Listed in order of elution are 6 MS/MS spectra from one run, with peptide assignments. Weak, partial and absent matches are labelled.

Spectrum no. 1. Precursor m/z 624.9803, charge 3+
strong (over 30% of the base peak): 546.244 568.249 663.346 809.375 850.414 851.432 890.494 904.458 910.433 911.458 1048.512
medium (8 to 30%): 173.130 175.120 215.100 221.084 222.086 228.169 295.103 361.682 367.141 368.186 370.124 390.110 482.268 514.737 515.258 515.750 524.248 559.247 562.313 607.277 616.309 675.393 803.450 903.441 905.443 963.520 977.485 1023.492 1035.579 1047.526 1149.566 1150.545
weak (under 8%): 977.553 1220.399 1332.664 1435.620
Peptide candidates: {"QLHATNANLTSC(cam)SQTVK": "90%"}
Theoretical neutral mass: 1871.9160 Da
Matched peaks:
m/z 228.169: y2-H2O
m/z 361.682: y6++
m/z 562.313: y5
m/z 809.375: y7
m/z 850.414: b8
m/z 910.433: y8
m/z 1047.526: b10-NH3

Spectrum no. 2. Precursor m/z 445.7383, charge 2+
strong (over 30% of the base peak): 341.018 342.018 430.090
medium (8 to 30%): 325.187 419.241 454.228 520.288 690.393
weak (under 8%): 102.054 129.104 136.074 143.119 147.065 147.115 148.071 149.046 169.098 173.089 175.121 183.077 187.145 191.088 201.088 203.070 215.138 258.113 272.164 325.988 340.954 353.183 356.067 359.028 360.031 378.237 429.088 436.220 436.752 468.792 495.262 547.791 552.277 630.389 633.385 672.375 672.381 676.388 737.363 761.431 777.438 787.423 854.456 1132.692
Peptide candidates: {"EAGLTPFR": "90%"}
Theoretical neutral mass: 889.4658 Da
Matched peaks:
m/z 102.054: a1
m/z 173.089: a2
m/z 175.121: y1
m/z 183.077: b2-H2O
m/z 201.088: b2
m/z 258.113: b3
m/z 272.164: int(GLT)
m/z 353.183: b4-H2O
m/z 419.241: y3
m/z 454.228: b5-H2O
m/z 520.288: y4
m/z 672.381: y6-H2O
m/z 690.393: y6
m/z 761.431: y7

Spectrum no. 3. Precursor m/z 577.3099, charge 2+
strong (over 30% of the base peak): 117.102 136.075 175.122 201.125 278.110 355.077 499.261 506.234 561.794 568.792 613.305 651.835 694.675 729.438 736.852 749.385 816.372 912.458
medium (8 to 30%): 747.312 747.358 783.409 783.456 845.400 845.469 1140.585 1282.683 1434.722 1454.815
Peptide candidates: unknown

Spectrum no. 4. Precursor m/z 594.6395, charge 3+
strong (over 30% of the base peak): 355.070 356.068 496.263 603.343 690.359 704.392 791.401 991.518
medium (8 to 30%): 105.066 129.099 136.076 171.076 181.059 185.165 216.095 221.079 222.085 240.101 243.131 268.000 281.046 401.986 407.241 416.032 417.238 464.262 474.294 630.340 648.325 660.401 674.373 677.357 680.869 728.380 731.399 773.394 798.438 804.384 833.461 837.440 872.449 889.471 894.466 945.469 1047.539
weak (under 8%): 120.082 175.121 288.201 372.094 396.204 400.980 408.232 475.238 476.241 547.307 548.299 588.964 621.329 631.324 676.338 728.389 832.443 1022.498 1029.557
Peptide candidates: {"HGLVGPETPGYAEIVSR": "90%"}
Theoretical neutral mass: 1780.9108 Da
Matched peaks:
m/z 136.076: Imm-Y
m/z 175.121: y1
m/z 396.204: b8++
m/z 407.241: b4
m/z 464.262: b5
m/z 474.294: y4
m/z 496.263: y9++
m/z 588.964: prec-NH3+++
m/z 603.343: y5
m/z 674.373: y6
m/z 690.359: b7
m/z 773.394: b8-H2O
m/z 791.401: b8
m/z 837.440: y7
m/z 894.466: y8
m/z 945.469: b10
m/z 991.518: y9

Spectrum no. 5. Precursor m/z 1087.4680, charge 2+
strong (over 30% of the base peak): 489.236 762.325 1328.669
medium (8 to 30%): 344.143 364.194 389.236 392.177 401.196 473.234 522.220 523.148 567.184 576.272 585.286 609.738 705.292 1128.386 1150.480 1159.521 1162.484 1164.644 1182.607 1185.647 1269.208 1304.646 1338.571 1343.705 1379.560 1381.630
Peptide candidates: {"ISSFEASNTSVC(cam)EWSPC(cam)GR": "60%"}
Matched peaks:
m/z 392.177: y3
m/z 762.325: y6
m/z 1150.480: y9
m/z 1338.571: y11

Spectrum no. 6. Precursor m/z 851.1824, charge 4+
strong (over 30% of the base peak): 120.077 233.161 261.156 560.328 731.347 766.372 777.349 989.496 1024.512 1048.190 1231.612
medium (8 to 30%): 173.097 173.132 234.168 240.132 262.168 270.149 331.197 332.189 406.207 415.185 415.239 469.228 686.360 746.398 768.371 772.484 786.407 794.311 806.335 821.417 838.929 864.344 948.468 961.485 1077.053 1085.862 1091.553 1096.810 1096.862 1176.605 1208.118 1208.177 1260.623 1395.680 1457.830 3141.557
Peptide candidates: {"LFATSGTADFIKEHGVPVHYLEVLGSQDDQK": "90%"}
Theoretical neutral mass: 3400.6939 Da
Matched peaks:
m/z 233.161: a2
m/z 261.156: b2
m/z 415.239: b4-H2O
m/z 766.372: y13++
m/z 777.349: y7
m/z 961.485: y26+++
m/z 989.496: y9
m/z 1077.053: b20-H2O++
m/z 1085.862: b30+++
m/z 1096.862: y30+++
m/z 1231.612: y11
m/z 1260.623: y22-H2O++
m/z 3141.557: y29

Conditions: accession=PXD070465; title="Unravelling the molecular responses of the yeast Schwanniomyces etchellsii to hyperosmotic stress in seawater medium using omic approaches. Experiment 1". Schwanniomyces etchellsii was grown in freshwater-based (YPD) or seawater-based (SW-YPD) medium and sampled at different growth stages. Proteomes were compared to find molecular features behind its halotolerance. Conditions of this sample: organism: Schwanniomyces etchellsii; strain: CECT 11406; material: yeast cells. The protease here was trypsin. Data were collected on TripleTOF 6600+.